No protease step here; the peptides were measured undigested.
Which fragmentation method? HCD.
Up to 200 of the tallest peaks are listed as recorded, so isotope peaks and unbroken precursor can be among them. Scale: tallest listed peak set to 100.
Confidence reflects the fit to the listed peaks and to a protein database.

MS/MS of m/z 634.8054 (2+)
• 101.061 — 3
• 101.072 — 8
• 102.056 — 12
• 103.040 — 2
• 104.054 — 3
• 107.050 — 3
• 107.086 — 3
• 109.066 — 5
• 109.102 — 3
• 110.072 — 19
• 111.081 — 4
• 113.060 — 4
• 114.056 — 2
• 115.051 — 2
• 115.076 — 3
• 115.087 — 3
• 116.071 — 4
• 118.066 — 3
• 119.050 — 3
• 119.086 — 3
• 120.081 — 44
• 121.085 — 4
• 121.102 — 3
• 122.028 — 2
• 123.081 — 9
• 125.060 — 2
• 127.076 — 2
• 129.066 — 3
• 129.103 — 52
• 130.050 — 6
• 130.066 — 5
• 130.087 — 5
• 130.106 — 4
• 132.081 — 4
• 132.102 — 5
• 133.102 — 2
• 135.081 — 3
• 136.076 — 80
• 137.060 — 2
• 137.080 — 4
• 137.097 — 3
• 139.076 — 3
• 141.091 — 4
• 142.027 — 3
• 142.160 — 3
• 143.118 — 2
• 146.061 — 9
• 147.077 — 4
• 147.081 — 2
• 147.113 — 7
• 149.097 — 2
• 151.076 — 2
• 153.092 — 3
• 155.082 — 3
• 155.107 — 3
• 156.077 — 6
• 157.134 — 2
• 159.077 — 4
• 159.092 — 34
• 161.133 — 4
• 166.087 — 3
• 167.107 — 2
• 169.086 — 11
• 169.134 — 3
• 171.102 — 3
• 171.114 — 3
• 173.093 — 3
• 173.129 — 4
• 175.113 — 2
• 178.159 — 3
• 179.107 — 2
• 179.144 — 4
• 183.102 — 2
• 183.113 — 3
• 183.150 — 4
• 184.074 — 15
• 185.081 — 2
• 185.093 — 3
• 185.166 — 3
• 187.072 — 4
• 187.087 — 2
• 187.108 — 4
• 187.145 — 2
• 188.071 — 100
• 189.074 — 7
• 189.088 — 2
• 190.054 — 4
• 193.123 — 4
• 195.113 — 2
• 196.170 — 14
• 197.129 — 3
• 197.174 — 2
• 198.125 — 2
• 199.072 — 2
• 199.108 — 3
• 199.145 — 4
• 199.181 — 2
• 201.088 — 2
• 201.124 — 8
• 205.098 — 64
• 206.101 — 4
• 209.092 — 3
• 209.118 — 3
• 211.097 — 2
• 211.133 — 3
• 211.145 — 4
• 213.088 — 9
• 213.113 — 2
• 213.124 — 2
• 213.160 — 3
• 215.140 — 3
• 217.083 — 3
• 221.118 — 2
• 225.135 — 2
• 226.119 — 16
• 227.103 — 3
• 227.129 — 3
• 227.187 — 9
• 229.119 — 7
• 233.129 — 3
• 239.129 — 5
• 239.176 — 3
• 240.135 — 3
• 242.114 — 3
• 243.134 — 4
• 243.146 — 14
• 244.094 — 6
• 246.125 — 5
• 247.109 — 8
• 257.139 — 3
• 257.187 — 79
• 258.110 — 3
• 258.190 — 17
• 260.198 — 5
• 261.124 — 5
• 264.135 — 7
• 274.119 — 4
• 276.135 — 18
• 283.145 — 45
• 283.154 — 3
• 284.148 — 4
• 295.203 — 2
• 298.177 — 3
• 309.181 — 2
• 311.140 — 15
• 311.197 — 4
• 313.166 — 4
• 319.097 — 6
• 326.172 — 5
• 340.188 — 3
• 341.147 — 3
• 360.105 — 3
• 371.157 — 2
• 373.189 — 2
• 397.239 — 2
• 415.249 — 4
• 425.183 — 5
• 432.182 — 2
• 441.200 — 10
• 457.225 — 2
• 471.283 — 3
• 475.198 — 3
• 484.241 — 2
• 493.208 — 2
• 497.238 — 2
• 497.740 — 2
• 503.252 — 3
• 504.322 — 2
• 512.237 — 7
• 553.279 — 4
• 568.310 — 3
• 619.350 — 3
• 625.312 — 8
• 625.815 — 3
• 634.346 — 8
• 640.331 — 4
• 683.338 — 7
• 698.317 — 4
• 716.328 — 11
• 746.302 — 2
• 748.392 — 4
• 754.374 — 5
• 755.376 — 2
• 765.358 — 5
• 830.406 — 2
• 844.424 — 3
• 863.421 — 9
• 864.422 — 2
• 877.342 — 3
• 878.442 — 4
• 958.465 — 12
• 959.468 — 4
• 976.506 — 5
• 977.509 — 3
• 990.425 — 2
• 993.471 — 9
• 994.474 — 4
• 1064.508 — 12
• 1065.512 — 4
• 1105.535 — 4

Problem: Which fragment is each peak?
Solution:
mz,ion
205.098,y_1
276.135,y_2
716.328,y_6
844.424,y_7
958.465,y_8
1105.535,y_9
311.140,b_2
425.183,b_3
553.279,b_4
765.358,b_6
878.442,b_7
993.471,b_8
497.238,b_8^2
1064.508,b_9
187.087,y_1-H2O
698.317,y_6-H2O
283.145,a_2
326.172,internal PDI
441.200,internal PDID
512.237,internal PDIDA
120.081,Imm-F
136.076,Imm-Y
159.092,Imm-W
121.085,Imm-F iso1
137.080,Imm-Y iso1
206.101,y_1 iso1
284.148,a_2 iso1
497.740,b_8^2 iso1
959.468,y_8 iso1
994.474,b_8 iso1
1065.512,b_9 iso1

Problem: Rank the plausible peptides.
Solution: YFNKPDIDAW
Reliability: 0.99

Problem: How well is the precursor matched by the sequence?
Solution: The calculated value is m/z 634.8009, and the resulting error is +7.0 ppm.